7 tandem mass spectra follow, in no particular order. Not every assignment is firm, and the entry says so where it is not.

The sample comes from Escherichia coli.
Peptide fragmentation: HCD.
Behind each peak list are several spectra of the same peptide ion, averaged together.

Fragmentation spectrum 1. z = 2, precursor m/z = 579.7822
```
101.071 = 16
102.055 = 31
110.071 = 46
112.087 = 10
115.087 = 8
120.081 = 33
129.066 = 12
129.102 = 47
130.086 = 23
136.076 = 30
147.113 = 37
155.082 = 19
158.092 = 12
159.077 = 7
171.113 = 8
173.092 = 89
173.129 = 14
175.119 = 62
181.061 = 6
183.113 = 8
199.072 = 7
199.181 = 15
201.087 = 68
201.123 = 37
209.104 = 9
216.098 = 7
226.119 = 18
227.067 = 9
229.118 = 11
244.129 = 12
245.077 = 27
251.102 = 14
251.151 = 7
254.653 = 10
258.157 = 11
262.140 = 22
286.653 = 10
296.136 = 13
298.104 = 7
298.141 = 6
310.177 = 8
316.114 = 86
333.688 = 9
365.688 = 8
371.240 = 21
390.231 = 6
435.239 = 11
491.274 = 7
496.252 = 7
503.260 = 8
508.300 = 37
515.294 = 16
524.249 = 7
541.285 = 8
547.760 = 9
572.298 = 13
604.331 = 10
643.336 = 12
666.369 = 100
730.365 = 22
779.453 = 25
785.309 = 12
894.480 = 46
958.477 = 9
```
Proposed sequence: AEDLSAHLM(+15.99)R
Chance of being right: 99%
Theoretical neutral mass: 1157.5499 Da; Share of listed intensity explained: 56%
Peak annotations:
* 102.055 = immonium E
* 110.071 = immonium H
* 112.087 = immonium R-NH3
* 158.092 = y1-NH3
* 173.092 = a2
* 175.119 = y1
* 201.087 = b2
* 258.157 = y2-CH4SO
* 296.136 = int. SAH
* 298.104 = b3-H2O
* 316.114 = b3
* 333.688 = y6-CH4SO²⁺
* 365.688 = y6²⁺
* 371.240 = y3-CH4SO
* 435.239 = y3
* 508.300 = y4-CH4SO
* 572.298 = y4
* 643.336 = y5
* 666.369 = y6-CH4SO
* 730.365 = y6
* 779.453 = y7-CH4SO
* 894.480 = y8-CH4SO
* 958.477 = y8

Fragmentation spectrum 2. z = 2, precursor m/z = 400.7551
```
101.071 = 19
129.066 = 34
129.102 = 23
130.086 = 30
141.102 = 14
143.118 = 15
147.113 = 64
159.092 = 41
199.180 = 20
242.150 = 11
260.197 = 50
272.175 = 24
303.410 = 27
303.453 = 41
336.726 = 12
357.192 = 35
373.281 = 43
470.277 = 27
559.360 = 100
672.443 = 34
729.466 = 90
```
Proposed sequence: AGLWLIK
Chance of being right: 99%
Theoretical neutral mass: 799.4956 Da; Share of listed intensity explained: 81%
Peak annotations:
* 101.071 = a2
* 129.066 = b2
* 129.102 = y1-H2O
* 130.086 = y1-NH3
* 147.113 = y1
* 159.092 = immonium W
* 242.150 = b3
* 260.197 = y2
* 336.726 = y5²⁺
* 357.192 = int. GLW
* 373.281 = y3
* 470.277 = int. GLWL
* 559.360 = y4
* 672.443 = y5
* 729.466 = y6

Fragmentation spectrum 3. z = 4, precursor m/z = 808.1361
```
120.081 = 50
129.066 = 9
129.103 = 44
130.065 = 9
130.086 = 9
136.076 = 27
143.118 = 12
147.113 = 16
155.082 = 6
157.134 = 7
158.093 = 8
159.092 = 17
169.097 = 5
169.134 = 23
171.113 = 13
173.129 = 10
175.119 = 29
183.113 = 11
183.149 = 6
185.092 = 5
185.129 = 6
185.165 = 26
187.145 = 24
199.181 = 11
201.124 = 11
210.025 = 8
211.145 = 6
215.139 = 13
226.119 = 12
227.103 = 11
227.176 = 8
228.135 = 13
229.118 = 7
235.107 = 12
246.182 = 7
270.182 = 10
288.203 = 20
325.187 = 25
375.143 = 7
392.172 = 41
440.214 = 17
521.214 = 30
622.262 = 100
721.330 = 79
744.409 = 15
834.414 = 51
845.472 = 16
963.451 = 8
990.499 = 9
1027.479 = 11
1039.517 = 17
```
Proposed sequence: AGVPVQDM(+15.99)EMWQFHPTGIAGAGVLVTEGC(+57.02)R
Chance of being right: 45%
Could also be: AGVPVQDMEM(+15.99)WQFHPTGIAGAGVLVTEGC(+57.02)R (prob. 45%)
The fragments leave the site open.
Peak annotations under the best match:
* 120.081 = immonium F
* 129.066 = b2
* 143.118 = int. GI-CO
* 157.134 = int. IA-CO
* 158.093 = y1-NH3
* 159.092 = immonium W
* 171.113 = int. GI
* 173.129 = int. VT-CO
* 175.119 = y1
* 183.113 = int. VT-H2O
* 185.129 = int. IA
* 201.124 = int. VT
* 228.135 = b3
* 270.182 = int. GVL
* 325.187 = b4
* 375.143 = y3-NH3
* 392.172 = y3
* 440.214 = int. PVQD
* 521.214 = y4
* 622.262 = y5
* 721.330 = y6
* 834.414 = y7
* 990.499 = y9

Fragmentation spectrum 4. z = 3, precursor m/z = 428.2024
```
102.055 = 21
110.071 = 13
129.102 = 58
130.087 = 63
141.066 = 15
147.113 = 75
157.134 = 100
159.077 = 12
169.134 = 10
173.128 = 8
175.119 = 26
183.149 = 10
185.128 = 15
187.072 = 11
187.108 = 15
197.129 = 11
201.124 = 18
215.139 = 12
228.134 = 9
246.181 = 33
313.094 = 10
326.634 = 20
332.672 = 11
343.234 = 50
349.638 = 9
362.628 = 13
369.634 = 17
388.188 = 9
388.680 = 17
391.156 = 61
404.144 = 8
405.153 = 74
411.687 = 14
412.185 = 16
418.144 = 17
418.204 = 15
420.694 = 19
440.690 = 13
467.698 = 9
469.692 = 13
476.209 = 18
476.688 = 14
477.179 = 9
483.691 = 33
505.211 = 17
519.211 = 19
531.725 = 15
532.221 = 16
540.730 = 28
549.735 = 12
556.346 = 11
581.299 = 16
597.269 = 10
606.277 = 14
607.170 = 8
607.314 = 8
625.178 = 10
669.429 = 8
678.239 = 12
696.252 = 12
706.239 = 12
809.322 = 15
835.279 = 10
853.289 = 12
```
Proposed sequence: ALEEAGAEVEVK + a potassium ion in place of a proton (+37.956 Da) (site open)
Chance of being right: 99%
Peak annotations:
* 102.055 = immonium E
* 129.102 = y1-H2O
* 130.087 = y1-NH3
* 147.113 = y1
* 157.134 = a2
* 185.128 = b2
* 246.181 = y2
* 411.687 = y8-H2O²⁺
* 412.185 = y8-NH3²⁺
* 420.694 = y8²⁺
* 476.209 = y9-H2O²⁺
* 476.688 = y9-NH3²⁺
* 540.730 = y10-H2O²⁺
* 549.735 = y10²⁺
* 597.269 = y11-H2O²⁺
* 606.277 = y11²⁺
* 809.322 = b8

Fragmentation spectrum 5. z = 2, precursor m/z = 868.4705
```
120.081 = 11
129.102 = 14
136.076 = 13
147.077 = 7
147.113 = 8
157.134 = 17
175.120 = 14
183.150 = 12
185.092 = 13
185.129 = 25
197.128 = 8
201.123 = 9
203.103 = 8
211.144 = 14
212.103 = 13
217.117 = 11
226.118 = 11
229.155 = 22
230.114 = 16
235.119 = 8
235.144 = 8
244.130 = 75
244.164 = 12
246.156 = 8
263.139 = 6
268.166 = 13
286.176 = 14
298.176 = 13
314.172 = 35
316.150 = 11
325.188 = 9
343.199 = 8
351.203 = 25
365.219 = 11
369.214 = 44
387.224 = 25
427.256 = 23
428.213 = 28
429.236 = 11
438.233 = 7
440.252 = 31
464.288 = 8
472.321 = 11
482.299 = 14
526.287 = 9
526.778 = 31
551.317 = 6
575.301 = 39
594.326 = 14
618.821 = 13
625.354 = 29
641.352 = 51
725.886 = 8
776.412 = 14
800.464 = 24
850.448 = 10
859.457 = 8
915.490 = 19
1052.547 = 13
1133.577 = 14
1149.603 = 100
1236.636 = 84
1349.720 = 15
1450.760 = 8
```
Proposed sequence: ALTTISPHDAQELIAR
Chance of being right: 99%
Theoretical neutral mass: 1734.9264 Da; Share of listed intensity explained: 52%
Peak annotations:
* 157.134 = a2
* 175.120 = y1
* 185.092 = int. SP
* 185.129 = b2
* 201.123 = int. IS
* 203.103 = int. TT
* 235.119 = int. PH
* 246.156 = y2
* 268.166 = b3-H2O
* 286.176 = b3
* 298.176 = int. ISP
* 369.214 = b4-H2O
* 387.224 = b4
* 427.256 = int. ELIA
* 472.321 = y4
* 482.299 = b5-H2O
* 526.778 = y9²⁺
* 575.301 = y10²⁺
* 618.821 = y11²⁺
* 725.886 = y13²⁺
* 776.412 = y14²⁺
* 800.464 = y7
* 915.490 = y8
* 1052.547 = y9
* 1149.603 = y10
* 1236.636 = y11
* 1349.720 = y12
* 1450.760 = y13

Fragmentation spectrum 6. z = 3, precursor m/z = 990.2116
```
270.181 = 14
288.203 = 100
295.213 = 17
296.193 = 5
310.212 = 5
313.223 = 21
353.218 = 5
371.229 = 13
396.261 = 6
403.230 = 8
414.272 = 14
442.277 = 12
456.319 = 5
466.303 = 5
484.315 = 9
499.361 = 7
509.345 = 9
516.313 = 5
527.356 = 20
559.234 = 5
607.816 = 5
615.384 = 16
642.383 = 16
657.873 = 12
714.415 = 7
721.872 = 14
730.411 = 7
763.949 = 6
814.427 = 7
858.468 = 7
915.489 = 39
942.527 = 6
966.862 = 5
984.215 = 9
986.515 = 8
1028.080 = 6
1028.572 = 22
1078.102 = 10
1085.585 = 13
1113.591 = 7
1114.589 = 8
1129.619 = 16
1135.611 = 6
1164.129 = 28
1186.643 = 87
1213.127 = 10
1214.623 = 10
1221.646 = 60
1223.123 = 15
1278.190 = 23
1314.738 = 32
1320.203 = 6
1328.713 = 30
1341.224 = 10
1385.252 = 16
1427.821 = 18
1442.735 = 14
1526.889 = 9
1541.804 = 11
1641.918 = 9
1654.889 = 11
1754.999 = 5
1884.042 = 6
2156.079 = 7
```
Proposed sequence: AKLTLN(+0.98)GDTAVELDVLKGTLGQDVIDIR
Chance of being right: 99%
Theoretical neutral mass: 2967.6128 Da; Share of listed intensity explained: 84%
Peak annotations:
* 288.203 = y2
* 295.213 = b3-H2O
* 296.193 = b3-NH3
* 313.223 = b3
* 396.261 = b4-H2O
* 403.230 = y3
* 414.272 = b4
* 456.319 = int. KLTL
* 499.361 = a5
* 509.345 = b5-H2O
* 516.313 = y4
* 527.356 = b5
* 607.816 = b12²⁺
* 615.384 = y5
* 642.383 = b6
* 657.873 = y12²⁺
* 714.415 = y13²⁺
* 721.872 = b14²⁺
* 730.411 = y6
* 763.949 = y14²⁺
* 814.427 = b8
* 858.468 = y7
* 942.527 = y17²⁺
* 984.215 = prec-H2O³⁺
* 986.515 = b10
* 1028.572 = y9
* 1078.102 = y20²⁺
* 1085.585 = b11
* 1129.619 = y10
* 1135.611 = y21²⁺
* 1164.129 = y22²⁺
* 1186.643 = y11
* 1213.127 = y23-NH3²⁺
* 1214.623 = b12
* 1221.646 = y23²⁺
* 1278.190 = y24²⁺
* 1314.738 = y12
* 1320.203 = y25-NH3²⁺
* 1328.713 = y25²⁺
* 1341.224 = b26²⁺
* 1385.252 = y26²⁺
* 1427.821 = y13
* 1442.735 = b14
* 1526.889 = y14
* 1541.804 = b15
* 1641.918 = y15
* 1654.889 = b16
* 1754.999 = y16
* 1884.042 = y17

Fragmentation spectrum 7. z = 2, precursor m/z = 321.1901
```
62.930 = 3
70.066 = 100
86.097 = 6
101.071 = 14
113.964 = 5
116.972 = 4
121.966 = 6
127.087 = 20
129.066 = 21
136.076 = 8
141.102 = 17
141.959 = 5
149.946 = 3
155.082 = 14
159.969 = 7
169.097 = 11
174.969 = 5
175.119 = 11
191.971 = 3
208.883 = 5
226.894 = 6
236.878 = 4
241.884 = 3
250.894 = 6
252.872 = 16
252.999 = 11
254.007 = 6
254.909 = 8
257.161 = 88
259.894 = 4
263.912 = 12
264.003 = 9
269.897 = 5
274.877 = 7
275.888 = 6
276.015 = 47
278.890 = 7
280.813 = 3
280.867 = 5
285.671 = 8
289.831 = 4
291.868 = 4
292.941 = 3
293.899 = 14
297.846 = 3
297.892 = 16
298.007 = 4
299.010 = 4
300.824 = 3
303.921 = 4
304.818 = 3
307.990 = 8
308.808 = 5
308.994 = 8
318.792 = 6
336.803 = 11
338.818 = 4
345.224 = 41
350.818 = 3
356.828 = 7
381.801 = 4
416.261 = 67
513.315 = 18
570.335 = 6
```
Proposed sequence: AGPAGIR
Chance of being right: 98%
Theoretical neutral mass: 640.3657 Da; Share of listed intensity explained: 57%
Peak annotations:
* 70.066 = immonium P
* 86.097 = immonium L/I
* 101.071 = a2
* 127.087 = int. GP-CO
* 129.066 = b2
* 141.102 = int. PA-CO
* 155.082 = int. GP
* 169.097 = int. PA
* 175.119 = y1
* 257.161 = y5²⁺
* 285.671 = y6²⁺
* 345.224 = y3
* 416.261 = y4
* 513.315 = y5
* 570.335 = y6